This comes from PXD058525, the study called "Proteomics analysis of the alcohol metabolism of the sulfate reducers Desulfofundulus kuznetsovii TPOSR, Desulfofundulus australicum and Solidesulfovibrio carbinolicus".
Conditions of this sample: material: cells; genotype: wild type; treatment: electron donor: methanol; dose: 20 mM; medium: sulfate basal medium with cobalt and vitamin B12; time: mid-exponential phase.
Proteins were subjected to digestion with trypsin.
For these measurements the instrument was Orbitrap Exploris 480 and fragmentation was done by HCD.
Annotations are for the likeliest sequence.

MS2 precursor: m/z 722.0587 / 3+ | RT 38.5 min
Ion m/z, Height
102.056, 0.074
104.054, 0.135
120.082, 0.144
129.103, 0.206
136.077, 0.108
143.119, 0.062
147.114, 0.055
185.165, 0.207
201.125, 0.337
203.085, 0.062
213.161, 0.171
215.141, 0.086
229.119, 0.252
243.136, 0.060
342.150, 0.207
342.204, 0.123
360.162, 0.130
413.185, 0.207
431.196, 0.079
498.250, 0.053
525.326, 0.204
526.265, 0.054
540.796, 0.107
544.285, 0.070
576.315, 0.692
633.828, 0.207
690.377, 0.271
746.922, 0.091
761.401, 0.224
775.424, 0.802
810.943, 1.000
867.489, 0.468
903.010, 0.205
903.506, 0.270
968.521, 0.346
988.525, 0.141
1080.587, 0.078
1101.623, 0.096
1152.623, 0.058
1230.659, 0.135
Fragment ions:
| m/z | ion |
|---|---|
| 102.056 | a1 |
| 104.054 | imm. M |
| 201.125 | a2 |
| 203.085 | int MA |
| 229.119 | b2 |
| 342.150 | b3-H2O |
| 360.162 | b3 |
| 413.185 | b4-H2O |
| 431.196 | b4 |
| 525.326 | y4 |
| 526.265 | b5-H2O |
| 540.796 | y9^2 |
| 544.285 | b5 |
| 576.315 | y10^2 |
| 633.828 | y11^2 |
| 690.377 | y12^2 |
| 746.922 | y13^2 |
| 775.424 | y14^2 |
| 810.943 | y15^2 |
| 867.489 | y16^2 |
| 903.010 | y17^2 |
| 903.506 | y17^2+i |
| 968.521 | y18^2 |
| 1080.587 | y9 |
ID: EVMALAGLLDAPETVEPRPR
Posterior probability: 99%
PTMs: none
Elemental formula: C94H158N26O30S
Monoisotopic mass: 2163.1358 Da
Error: +8.5 ppm
Share of listed intensity explained: 77%
Backbone bonds with an ion: 11 of 19
From protein: Tetratricopeptide repeat protein (C3Y92_10360, A0A4P6HLN1)
Protein positions: 265-284
Further peaks fit a co-eluting peptide: LVELNINAMVAGAK, 2+, precursor 721.92. Ions: y1 147.114, b2 213.161, b3 342.204, y8 761.401, y10 988.525, y12 1230.659